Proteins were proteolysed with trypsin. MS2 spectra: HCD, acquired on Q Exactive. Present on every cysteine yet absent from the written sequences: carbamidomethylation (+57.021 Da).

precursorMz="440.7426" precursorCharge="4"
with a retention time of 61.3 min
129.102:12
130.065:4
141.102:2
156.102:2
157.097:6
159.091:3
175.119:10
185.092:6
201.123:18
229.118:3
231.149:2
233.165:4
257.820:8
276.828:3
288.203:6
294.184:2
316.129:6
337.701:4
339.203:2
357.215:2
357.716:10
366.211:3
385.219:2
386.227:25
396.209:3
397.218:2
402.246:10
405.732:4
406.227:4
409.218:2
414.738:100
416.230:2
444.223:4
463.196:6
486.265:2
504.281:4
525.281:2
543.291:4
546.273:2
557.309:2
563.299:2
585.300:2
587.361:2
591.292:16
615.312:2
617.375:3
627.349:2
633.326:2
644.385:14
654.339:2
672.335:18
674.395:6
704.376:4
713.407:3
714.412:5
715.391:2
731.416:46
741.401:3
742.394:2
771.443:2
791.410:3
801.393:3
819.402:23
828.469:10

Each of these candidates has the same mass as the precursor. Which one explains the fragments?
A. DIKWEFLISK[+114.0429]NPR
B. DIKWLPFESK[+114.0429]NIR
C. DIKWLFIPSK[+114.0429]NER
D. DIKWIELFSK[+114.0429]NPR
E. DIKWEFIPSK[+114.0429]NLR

Answer: E
Matches among the b and y ions: 10 for A, 9 for B, 5 for C, 5 for D and 14 for E.

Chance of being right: 99%
Peak labels:
  175.119 y1
  288.203 y2
  402.246 y3
  644.385 y4
  731.416 y5
  366.211 y5(2+)
  828.469 y6
  414.738 y6(2+)
  276.828 y6(3+)
  229.118 b2
  357.215 b3
  543.291 b4
  672.335 b5
  819.402 b6
  385.219 y3-17
  713.407 y5-18
  405.732 y6-18(2+)
  406.227 y6-17(2+)
  339.203 b3-18
  525.281 b4-18
  801.393 b6-18
  201.123 a2
  791.410 a6
  157.097 int. PS-28
  185.092 int. PS
  316.129 int. WE
  444.223 int. KWE
  463.196 int. WEF
  557.309 int. IKWE
  591.292 int. KWEF
  159.091 Imm-W